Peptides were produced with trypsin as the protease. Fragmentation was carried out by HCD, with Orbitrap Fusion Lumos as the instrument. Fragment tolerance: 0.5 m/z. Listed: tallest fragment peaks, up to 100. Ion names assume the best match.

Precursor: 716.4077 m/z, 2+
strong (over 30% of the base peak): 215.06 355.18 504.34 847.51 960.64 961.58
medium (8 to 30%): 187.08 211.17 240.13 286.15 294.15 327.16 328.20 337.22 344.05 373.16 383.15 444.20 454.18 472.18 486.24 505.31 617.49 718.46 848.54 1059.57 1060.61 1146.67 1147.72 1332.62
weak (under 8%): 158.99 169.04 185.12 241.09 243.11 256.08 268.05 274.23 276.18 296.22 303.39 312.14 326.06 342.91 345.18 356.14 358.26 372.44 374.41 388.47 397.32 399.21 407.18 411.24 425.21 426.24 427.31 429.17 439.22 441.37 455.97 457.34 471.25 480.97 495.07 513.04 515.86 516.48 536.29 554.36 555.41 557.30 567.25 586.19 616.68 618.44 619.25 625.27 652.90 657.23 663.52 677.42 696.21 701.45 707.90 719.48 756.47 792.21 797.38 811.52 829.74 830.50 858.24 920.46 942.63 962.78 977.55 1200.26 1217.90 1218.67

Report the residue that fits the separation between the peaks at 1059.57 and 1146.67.
Measured gap 87.10 versus residue mass 87.03: a match to serine (S).

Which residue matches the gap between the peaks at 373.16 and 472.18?
Observed difference: 99.02. Matching residue: valine (V). Residue mass: 99.07.

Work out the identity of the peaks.
y2 +FK 294.15
y3 +I 407.18
y4 +P 504.34
y5 +L 617.49
y6 +T 718.46
y7 +E 847.51
y8 +I 960.64
y9 +V 1059.57
y10 +S 1146.67
y12 +DA 1332.62
b2 +VD 215.06
b3 +A 286.15
b4 +S 373.16
b5 +V 472.18
y2-H2O 276.18
y4-H2O 486.24
y6-NH3 701.45
y8-H2O 942.63
b3-H2O 268.05
b4-H2O 355.18
b5-H2O 454.18
b6-H2O 567.25
b8-H2O 797.38
a2 187.08
a5 444.20
a6 557.30
b4-H2O isotope 356.14
y4 isotope 505.31
y6 isotope 719.48
y7 isotope 848.54
y8 isotope 961.58
y9 isotope 1060.61

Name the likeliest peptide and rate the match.
#1 VDASVIETLPIFK 0.99

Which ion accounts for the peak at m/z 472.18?
The peak at m/z 472.18 comes from b5, that is, the first 5 residues (VDASV), charge 1+.

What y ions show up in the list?
y2, y3, y4, y5, y6, y7, y8, y9, y10 and y12.